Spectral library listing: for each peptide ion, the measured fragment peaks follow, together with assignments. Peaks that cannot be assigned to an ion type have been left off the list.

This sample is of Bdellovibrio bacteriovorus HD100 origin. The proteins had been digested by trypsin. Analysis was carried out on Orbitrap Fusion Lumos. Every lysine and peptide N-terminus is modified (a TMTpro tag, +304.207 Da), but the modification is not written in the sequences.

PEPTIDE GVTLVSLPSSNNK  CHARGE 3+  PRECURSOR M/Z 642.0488
305.214(160) "whole tag"
362.236(71) "b1"
386.167(44) "int. PSSN"
451.320(422) "y1"
461.304(279) "b2"
467.252(115) "y6-17^2"
475.764(469) "y6^2"
500.210(32) "int. PSSNN"
532.306(36) "y7^2"
544.341(275) "b3-18"
548.333(62) "y2-17"
562.351(825) "b3"
565.363(438) "y2"
647.440(97) "a4"
657.426(89) "b4-18"
675.436(999) "b4"
679.404(169) "y3"
746.510(28) "a5"
749.407(65) "y4-17"
766.436(265) "y4"
774.504(390) "b5"
833.542(41) "a6"
835.459(31) "y5-18"
836.443(62) "y5-17"
843.525(914) "b6-18"
853.468(260) "y5"
861.536(486) "b6"
932.509(59) "y6-18"
933.494(167) "y6-17"
946.627(34) "a7"
950.522(806) "y6"
956.609(200) "b7-18"
974.619(64) "b7"
1150.641(35) "y8"
Confidence: 0.99

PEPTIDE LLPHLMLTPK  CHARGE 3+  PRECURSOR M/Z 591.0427
110.071(213) "immonium H"
207.124(48) "int. PH-28"
235.118(66) "int. PH"
274.690(29) "y2^2"
305.213(132) "whole tag"
383.250(999) "b4^2"
390.303(53) "a1"
418.298(310) "b1"
439.792(399) "b5^2"
451.319(280) "y1"
505.312(112) "b6^2"
531.381(984) "b2"
548.372(707) "y2"
603.373(22) "b8-18^2"
628.435(169) "b3"
649.420(127) "y3"
762.499(68) "y4"
765.492(111) "b4"
893.544(62) "y5"
Confidence: 0.99